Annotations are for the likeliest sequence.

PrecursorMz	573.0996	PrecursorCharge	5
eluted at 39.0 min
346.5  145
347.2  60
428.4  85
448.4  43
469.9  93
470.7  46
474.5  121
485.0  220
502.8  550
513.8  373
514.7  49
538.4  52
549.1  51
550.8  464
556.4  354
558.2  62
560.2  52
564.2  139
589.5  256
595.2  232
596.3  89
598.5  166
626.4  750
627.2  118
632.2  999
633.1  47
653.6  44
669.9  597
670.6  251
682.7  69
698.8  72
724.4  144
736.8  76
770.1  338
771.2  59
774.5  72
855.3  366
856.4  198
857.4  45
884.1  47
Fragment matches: y14++ at 770.1, y14+++ at 513.8, y15+++ +Q at 556.4, y17+++ +QV at 632.2, y18+++ +I at 669.9, y19+++ +Y at 724.4, b4 at 595.2, b5++ +P at 346.5, b6 +Y at 855.3, b6++ at 428.4, b7++ +I at 485.0, b9++ +QV at 598.5, b4 iso1 at 596.3
Leading candidate: HFYFPYIQVQPPHGQVAVIHGDRR
Est. probability: 90%
Molecular formula: C134H193N39O32
Monoisotopic mass: 2860.4674 Da
Explained intensity: 51%
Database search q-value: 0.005
From protein: MP18 RNA editing complex protein (Tb10.70.2090, Q38B90)
Order taken from the database: H1-F4, Q8-V9, P11-R24

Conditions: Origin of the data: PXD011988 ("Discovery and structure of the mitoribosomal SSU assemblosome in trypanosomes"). The material is from Trypanosoma brucei brucei TREU927. Recorded for this sample: strain: TREU927; material: affinity-purified mitoribosomal small subunit assembly intermediate. The digestion used trypsin. Instrument | LTQ Orbitrap Elite. Expect fragment mass errors of up to 0.5 m/z.